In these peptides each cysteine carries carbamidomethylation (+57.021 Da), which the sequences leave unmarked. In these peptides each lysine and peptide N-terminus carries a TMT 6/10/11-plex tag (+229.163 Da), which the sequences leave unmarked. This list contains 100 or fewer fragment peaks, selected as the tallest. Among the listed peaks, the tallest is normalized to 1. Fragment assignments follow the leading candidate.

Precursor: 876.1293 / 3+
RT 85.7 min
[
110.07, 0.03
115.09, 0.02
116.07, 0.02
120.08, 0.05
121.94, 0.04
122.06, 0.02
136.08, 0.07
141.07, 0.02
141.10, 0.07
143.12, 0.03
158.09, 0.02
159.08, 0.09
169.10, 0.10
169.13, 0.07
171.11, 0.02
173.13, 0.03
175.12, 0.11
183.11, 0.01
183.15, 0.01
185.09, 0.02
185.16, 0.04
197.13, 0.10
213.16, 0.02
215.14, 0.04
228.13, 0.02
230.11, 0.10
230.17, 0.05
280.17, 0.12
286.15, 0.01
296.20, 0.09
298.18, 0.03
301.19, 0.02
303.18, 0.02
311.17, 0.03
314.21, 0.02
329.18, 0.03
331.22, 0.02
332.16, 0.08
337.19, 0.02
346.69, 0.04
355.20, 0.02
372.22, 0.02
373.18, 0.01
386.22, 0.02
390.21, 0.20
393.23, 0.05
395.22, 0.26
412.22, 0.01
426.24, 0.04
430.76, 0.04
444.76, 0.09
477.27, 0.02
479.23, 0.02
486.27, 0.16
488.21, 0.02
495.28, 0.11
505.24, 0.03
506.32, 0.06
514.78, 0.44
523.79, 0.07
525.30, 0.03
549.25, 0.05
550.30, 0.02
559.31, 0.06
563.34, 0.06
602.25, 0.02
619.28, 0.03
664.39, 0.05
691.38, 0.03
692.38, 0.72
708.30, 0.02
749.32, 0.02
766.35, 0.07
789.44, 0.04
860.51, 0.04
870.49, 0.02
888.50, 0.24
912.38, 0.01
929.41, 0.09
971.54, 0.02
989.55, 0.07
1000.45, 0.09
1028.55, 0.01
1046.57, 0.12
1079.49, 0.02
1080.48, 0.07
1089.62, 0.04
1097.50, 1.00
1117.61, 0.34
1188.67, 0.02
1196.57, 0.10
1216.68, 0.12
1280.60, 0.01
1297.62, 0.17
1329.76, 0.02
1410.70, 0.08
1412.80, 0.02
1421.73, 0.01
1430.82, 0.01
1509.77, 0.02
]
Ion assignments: y1 = 175.12 | y2 = 303.18 | y3 = 390.21 | y4 = 505.24 | y5 = 619.28 | y6 = 766.35 | y7 = 929.41 | y8 = 1000.45 | y9 = 1097.50 | y9^2 = 549.25 | y10 = 1196.57 | y11 = 1297.62 | y12 = 1410.70 | y13 = 1509.77 | b1 = 393.23 | b2 = 506.32 | b3 = 563.34 | b4 = 692.38 | b5 = 789.44 | b6 = 888.50 | b7 = 989.55 | b8 = 1046.57 | b9 = 1117.61 | b10 = 1216.68 | b11 = 1329.76 | b12 = 1430.82 | y1-NH3 = 158.09 | y2-NH3 = 286.15 | y3-NH3 = 373.18 | y4-NH3 = 488.21 | y5-NH3 = 602.25 | y6-NH3 = 749.32 | y7-NH3 = 912.38 | y9-H2O = 1079.49 | y9-NH3 = 1080.48 | y11-NH3 = 1280.60 | b6-H2O = 870.49 | b7-H2O = 971.54 | b8-H2O = 1028.55 | b12-H2O = 1412.80 | a4 = 664.39 | a6 = 860.51 | a9 = 1089.62 | a10 = 1188.67 | TG-H2O internal = 141.07 | PA-CO internal = 141.10 | LG-CO internal = 143.12 | TG internal = 159.08 | PA internal = 169.10 | PV-CO internal = 169.13 | LG internal = 171.11 | VI-CO internal = 185.16 | PV internal = 197.13 | VI internal = 213.16 | IT internal = 215.14 | GAV internal = 228.13 | TGA internal = 230.11 | PVT-H2O internal = 280.17 | VIT-H2O internal = 296.20 | PVT internal = 298.18 | VIT internal = 314.21 | VTGA internal = 329.18 | PAY internal = 332.16 | PVTG internal = 355.20 | PVTGA internal = 426.24 | PAYF internal = 479.23 | PVTGAV internal = 525.30 | PAYFND internal = 708.30 | F immonium = 120.08 | Y immonium = 136.08 | tag ion = 230.17
Peptide: YLGEPVTGAVITVPAYFNDSQR, 99%
Modified residues: only the fixed ones
Formula: C117[13C]4H185N28[15N]O36
Monoisotopic mass: 2625.3642 Da
Error: +0.7 ppm
Share of listed intensity explained: 77%
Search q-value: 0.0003

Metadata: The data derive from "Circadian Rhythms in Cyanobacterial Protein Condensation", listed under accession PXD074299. This sample is of Synechococcus elongatus PCC 7942 = FACHB-805 origin. The study asks how the circadian clock controls glycogen metabolism in the cyanobacterium Synechococcus elongatus PCC 7942, focusing on rhythmic condensation of glycogen synthase GlgA. Cells collected at dawn and dusk were separated into insoluble pellet and soluble supernatant fractions, and their proteomes were compared by TMT-labelled quantitative proteomics. Recorded for this sample: strain: PCC 7942; time: dawn; extract: insoluble pellet fraction. The proteins underwent trypsin digestion. Measured on Orbitrap Fusion Lumos (HCD).